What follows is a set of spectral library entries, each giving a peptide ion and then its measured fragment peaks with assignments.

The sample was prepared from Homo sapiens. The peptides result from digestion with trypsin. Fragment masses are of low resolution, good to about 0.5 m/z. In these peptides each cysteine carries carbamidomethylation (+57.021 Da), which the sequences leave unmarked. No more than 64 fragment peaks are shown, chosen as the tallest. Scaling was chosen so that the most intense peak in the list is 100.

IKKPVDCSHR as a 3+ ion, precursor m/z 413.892
<pre>
(111.99 5)
(112.90 5)
(116.07 10)
(127.10 5)
(129.12 100)
(130.04 9)
(157.09 5)
(169.13 18)
(173.00 18)
(175.05 24) [y1]
(187.08 13)
(193.13 9)
(195.04 7)
(221.01 7)
(226.09 7)
(252.11 6)
(257.16 6)
(258.10 6)
(266.14 13)
(275.07 8)
(276.16 6)
(280.19 6) [y4^2]
(285.02 7)
(295.04 8)
(312.20 13) [y2]
(314.19 5)
(347.70 8)
(367.84 5)
(370.26 7) [b3]
(370.71 7)
(383.61 7)
(385.26 5)
(387.25 7) [y6^2]
(398.82 6)
(399.21 9) [y3]
(401.19 5)
(403.22 8)
(404.33 5)
(404.75 12)
(405.26 13)
(408.22 5)
(408.76 5)
(425.38 5)
(426.40 6)
(435.69 21) [y7^2]
(462.13 8)
(467.95 5)
(469.19 6)
(471.13 6)
(490.80 6)
(491.24 6)
(496.24 7)
(499.81 9) [y8^2]
(500.71 10)
(505.25 5)
(559.32 15) [y4]
(586.23 5)
(674.34 22) [y5]
(675.36 5) [y5 M+1]
(694.40 5)
(773.44 10) [y6]
(853.38 5)
(870.53 57) [y7]
(871.41 17) [y7 M+1]
</pre>
Confidence in the match: high

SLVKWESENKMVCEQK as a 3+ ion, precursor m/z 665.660
<pre>
(147.09 19) [y1]
(157.06 25)
(173.09 100) [a2]
(175.08 13)
(185.12 46)
(201.05 82) [b2]
(217.11 22)
(228.12 14)
(246.18 19)
(256.11 53)
(257.16 13)
(258.10 18) [y2-NH3]
(275.16 15) [y2]
(341.28 16)
(446.27 14)
(556.54 26)
(560.78 23)
(564.24 30) [y4]
(575.29 20)
(591.28 30)
(593.87 14)
(594.37 26)
(596.29 15) [b5-H2O]
(626.68 13) [y10^2]
(660.30 38)
(662.35 77)
(663.35 54)
(667.75 27)
(668.33 17)
(678.33 27)
(704.31 29)
(720.35 28)
(743.34 15) [b6]
(765.32 20)
(777.44 29) [y6-NH3]
(779.33 20)
(784.34 30) [y12^2]
(784.85 28)
(785.44 19)
(794.41 41) [y6]
(795.34 18) [y6 M+1]
(826.40 23)
(826.85 13)
(832.39 45)
(833.34 13)
(833.89 13)
(834.38 22)
(848.34 32) [y13^2]
(848.87 27)
(849.37 17)
(854.88 16)
(855.37 21)
(876.31 14)
(878.38 13)
(890.40 15)
(897.89 14)
(898.40 86) [y14^2]
(898.88 55)
(899.31 19)
(961.41 76)
(962.37 26)
(1074.42 30)
(1118.48 16)
(1145.53 24)
</pre>
Confidence in the match: high

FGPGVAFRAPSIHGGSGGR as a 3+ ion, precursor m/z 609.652
<pre>
(152.06 4)
(155.08 5)
(157.01 4)
(172.04 4)
(175.02 3) [y1]
(177.09 4) [a2]
(185.16 5)
(187.02 4) [b2-H2O]
(201.14 4)
(205.05 6) [b2]
(212.12 4)
(226.08 4)
(228.10 4)
(283.11 5)
(314.08 29) [y7^2]
(314.78 13)
(331.15 4)
(359.12 4)
(430.20 9) [a5]
(433.21 7) [y5]
(458.11 4) [b5]
(490.19 39) [y6]
(491.21 11) [y6 M+1]
(535.78 6)
(541.54 44)
(542.05 100) [y17^3]
(549.09 4)
(553.15 3)
(554.84 5)
(560.51 26)
(560.98 45) [y18^3]
(561.56 5)
(567.83 5)
(582.01 4)
(592.24 4)
(603.68 6)
(604.20 6)
(627.19 10) [y7]
(628.29 4) [y7 M+1]
(649.82 11) [y13^2]
(650.27 8)
(655.82 5)
(669.25 4)
(685.31 37) [y14^2]
(686.00 47)
(734.78 9) [y15^2]
(735.41 11)
(763.33 22)
(763.88 24) [y16^2]
(764.42 7)
(807.31 6)
(807.77 5)
(808.36 7)
(811.86 16) [y17^2]
(812.41 11)
(812.94 7)
(840.38 13) [y18^2]
(840.87 13)
(841.40 10)
(996.57 4)
(997.52 4)
(1172.68 4)
(1200.64 7) [b12]
(1201.68 3) [b12 M+1]
</pre>
Confidence in the match: high

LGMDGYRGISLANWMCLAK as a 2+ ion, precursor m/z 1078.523
<pre>
(147.09 30) [y1]
(159.03 56) [W immonium]
(169.04 21)
(185.11 22)
(186.04 23)
(187.15 27)
(200.09 25) [y2-H2O]
(201.15 22)
(204.11 28)
(215.11 21)
(217.10 18)
(218.12 55) [y2]
(226.18 23)
(227.18 28)
(229.17 18)
(244.18 24)
(245.03 19)
(258.05 20)
(274.06 22) [a3]
(331.27 53) [y3]
(345.21 24)
(386.18 20)
(387.13 24)
(491.26 56) [y4]
(622.29 36) [y5]
(674.18 20)
(753.88 33)
(754.34 22)
(759.68 19)
(767.86 24)
(768.35 34) [b14^2]
(808.20 29)
(870.41 95) [y15^2]
(871.11 100)
(886.56 20)
(905.34 23) [y7-NH3]
(922.39 21) [y7]
(963.41 32) [b9]
(1020.62 23)
(1022.42 22) [y18^2 or a10]
(1033.44 18) [b10-NH3]
(1041.40 19)
(1057.44 18)
(1069.47 38)
(1069.99 49) [precursor-H2O^2]
(1070.51 23)
(1085.87 20)
(1141.47 19)
(1163.54 34) [b11]
(1179.63 19)
(1188.48 20)
(1193.57 30) [y10]
(1199.61 19)
(1232.34 21)
(1234.61 50) [b12]
(1235.63 34) [b12 M+1]
(1237.72 19)
(1252.58 20)
(1348.63 70) [b13]
(1349.57 35) [b13 M+1]
(1366.48 21)
(1507.73 21)
(1665.77 35) [b15]
(1666.77 25) [b15 M+1]
</pre>
Confidence in the match: high

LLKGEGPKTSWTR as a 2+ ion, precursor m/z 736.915
<pre>
(126.04 84)
(126.94 14)
(129.08 44)
(138.00 94)
(138.97 16)
(144.08 21)
(159.02 12) [W immonium]
(168.04 29)
(173.10 7)
(175.05 14) [y1]
(186.04 46)
(187.02 11)
(199.13 12) [a2]
(204.11 100)
(205.09 20)
(227.04 8) [b2]
(240.01 8)
(258.11 20) [y2-H2O]
(329.17 9)
(357.17 12)
(371.13 7)
(373.06 9)
(390.23 14)
(505.06 12)
(541.28 13) [b5]
(542.28 7)
(559.14 7)
(559.67 9)
(560.17 10)
(591.22 11)
(592.20 18)
(593.28 7)
(598.20 8) [b6]
(623.76 43) [y11^2]
(624.27 40)
(624.84 19)
(680.29 15) [y12^2]
(681.04 10)
(692.27 10)
(693.24 16)
(727.87 11) [precursor-H2O^2]
(728.84 10)
(793.27 12)
(794.32 14)
(795.35 7)
(875.46 11) [y7]
(894.39 20)
(895.40 40)
(896.46 20)
(897.39 8)
(932.44 17) [y8]
(995.48 8)
(1080.45 8)
(1081.59 21)
(1082.53 17)
(1118.54 29) [y10]
(1119.50 19) [y10 M+1]
(1153.50 8)
(1239.60 11)
(1240.67 10)
(1326.82 10)
(1327.72 20)
(1427.67 9)
(1428.67 10)
</pre>
Confidence in the match: high

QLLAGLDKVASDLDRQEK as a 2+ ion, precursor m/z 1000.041
<pre>
(147.14 19) [y1]
(159.11 14)
(175.14 30)
(185.23 16)
(186.11 14)
(199.20 15)
(201.10 17)
(204.09 19)
(215.20 15)
(227.13 17)
(228.18 17)
(229.13 15)
(242.21 21) [b2]
(243.20 16)
(244.13 17)
(258.14 21) [y2-H2O]
(274.13 14)
(356.24 15)
(386.23 13) [y3-H2O]
(466.32 14) [b5-NH3]
(596.34 17) [b6]
(660.48 53)
(661.43 17)
(671.24 14)
(672.38 27)
(705.39 16)
(711.45 17) [b7]
(781.50 14)
(788.42 14) [y6]
(813.43 15)
(839.47 14) [b8]
(867.58 13)
(869.43 13)
(915.55 41)
(916.50 35)
(927.45 15)
(934.63 13)
(936.38 30)
(967.16 13)
(982.56 21)
(983.48 15)
(990.48 18) [y8]
(991.09 60) [precursor-H2O^2]
(991.56 100)
(992.14 80)
(1033.44 15)
(1061.67 17) [y9]
(1079.56 16) [b11-NH3]
(1080.76 14)
(1082.83 15)
(1135.63 16)
(1140.59 14)
(1143.54 13)
(1160.66 15) [y10]
(1204.64 15)
(1211.65 13) [b12]
(1238.66 33)
(1239.60 17)
(1264.65 17)
(1275.49 14)
(1288.70 18) [y11]
(1310.57 15)
(1319.67 19)
(1424.79 16)
</pre>
Confidence in the match: high